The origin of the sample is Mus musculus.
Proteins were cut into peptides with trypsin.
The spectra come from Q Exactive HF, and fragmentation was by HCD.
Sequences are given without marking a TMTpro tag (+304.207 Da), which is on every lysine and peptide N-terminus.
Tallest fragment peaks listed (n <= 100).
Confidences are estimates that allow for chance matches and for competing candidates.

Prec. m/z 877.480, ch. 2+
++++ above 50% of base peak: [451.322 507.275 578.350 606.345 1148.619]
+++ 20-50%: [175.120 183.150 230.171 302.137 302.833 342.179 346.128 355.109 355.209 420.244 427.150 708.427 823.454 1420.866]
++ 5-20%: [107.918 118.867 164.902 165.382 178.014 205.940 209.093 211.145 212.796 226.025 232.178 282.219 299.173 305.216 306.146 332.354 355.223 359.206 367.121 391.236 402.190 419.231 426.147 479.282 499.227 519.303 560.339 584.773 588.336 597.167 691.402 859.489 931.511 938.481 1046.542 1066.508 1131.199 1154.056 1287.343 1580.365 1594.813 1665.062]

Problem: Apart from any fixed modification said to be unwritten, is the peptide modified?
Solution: Negative.

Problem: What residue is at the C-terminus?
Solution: Lysine (K).

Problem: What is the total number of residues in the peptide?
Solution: It contains 10 residues.

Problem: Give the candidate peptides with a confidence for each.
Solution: DSVPLDDQEK
Confidence: 0.99

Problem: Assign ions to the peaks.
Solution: 183.150 (int. PL-CO), 211.145 (int. PL), 305.216 (cleaved tag), 420.244 (b1), 451.322 (y1), 479.282 (a2), 507.275 (b2), 578.350 (a3), 588.336 (b3-H2O), 606.345 (b3), 691.402 (y3-NH3), 708.427 (y3), 823.454 (y4), 931.511 (b6), 938.481 (y5), 1046.542 (b7), 1148.619 (y7)

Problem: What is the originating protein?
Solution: GPI-anchor transamidase component PIGS (Pigs, Q6PD26), residues 72 to 81.